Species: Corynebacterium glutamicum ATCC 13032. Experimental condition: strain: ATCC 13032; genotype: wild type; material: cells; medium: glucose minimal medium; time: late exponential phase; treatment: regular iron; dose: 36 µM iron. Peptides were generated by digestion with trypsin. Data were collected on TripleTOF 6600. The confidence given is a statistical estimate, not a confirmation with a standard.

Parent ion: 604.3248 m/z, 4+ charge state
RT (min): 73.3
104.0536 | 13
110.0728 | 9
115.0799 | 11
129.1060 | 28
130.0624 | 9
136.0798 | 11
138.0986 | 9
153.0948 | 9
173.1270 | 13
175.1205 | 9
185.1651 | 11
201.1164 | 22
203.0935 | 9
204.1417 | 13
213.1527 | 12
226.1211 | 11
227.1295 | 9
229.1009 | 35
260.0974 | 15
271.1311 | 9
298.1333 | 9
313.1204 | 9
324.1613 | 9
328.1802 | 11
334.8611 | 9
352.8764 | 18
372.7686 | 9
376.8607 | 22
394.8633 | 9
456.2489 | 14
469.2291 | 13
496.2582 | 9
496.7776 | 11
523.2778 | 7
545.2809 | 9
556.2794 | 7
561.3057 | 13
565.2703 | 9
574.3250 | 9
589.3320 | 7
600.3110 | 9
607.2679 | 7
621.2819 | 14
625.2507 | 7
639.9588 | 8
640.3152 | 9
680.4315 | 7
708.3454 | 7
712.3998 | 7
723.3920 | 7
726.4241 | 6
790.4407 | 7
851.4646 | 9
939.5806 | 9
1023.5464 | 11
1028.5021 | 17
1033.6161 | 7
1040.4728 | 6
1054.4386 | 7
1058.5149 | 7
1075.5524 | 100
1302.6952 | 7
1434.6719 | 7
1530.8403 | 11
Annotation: {"y1+": 175.1205, "y5+": 574.3250, "y9+": 1075.5524, "y11+": 1302.6952, "y9-NH3+": 1058.5149, "a2+": 185.1651, "imm M": 104.0536}
Assignment: VLSDGADLLPMVKPQFEVGKDR, uncertain